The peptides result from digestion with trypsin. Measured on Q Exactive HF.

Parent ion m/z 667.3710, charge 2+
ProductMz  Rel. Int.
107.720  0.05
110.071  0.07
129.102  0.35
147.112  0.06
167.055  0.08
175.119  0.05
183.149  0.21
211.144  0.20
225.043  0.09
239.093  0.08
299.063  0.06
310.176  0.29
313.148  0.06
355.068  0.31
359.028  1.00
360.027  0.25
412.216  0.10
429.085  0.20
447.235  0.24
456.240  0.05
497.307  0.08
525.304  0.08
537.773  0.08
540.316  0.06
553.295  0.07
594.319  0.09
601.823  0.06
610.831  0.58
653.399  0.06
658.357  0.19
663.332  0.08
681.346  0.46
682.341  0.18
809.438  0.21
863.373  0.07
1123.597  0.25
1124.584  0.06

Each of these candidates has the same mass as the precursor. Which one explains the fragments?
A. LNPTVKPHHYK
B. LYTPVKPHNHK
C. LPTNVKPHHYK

Option C, LPTNVKPHHYK. b and y ions matched in the spectrum: 9 for A, 3 for B and 11 for C.

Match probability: 99%
Peak assignments:
m/z 110.071: imm. H
m/z 129.102: y1-H2O
m/z 147.112: y1
m/z 183.149: a2
m/z 211.144: b2
m/z 310.176: y2
m/z 313.148: int PTN
m/z 412.216: int PTNV
m/z 447.235: y3
m/z 497.307: a5
m/z 525.304: b5
m/z 540.316: int PTNVK
m/z 553.295: y9-H2O²⁺
m/z 594.319: b10²⁺
m/z 601.823: y10-H2O²⁺
m/z 610.831: y10²⁺
m/z 653.399: b6
m/z 681.346: y5
m/z 809.438: y6
m/z 1123.597: y9